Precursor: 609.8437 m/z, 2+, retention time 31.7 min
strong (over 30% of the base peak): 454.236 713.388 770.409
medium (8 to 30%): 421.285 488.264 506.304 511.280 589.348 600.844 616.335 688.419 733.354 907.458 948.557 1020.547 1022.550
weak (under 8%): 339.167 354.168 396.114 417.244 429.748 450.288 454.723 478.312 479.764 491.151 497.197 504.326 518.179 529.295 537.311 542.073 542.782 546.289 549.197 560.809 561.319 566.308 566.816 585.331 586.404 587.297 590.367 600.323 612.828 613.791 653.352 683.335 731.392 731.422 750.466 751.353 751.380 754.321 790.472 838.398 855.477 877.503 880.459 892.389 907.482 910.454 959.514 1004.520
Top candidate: VVLHGPQALER (99%)
Modified residues: none | Share of listed intensity explained: 40% | Cleavages seen: 6 of 10 | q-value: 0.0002 | Cleavage: one end was not made by the enzyme | Order not shown by the fragments: Q7-A8, L9-R11
Annotation: y7 770.409; y8++ 454.236; y6 713.388; y9 1020.547; y5 616.335; b5 506.304; parent-H2O++ 600.844; y3 417.244; a5 478.312

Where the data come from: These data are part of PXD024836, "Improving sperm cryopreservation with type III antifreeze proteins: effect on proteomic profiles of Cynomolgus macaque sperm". Sample details: organism: Macaca fascicularis; material: sperm. Enzymatic digestion was performed using trypsin. Data acquired on timsTOF Pro.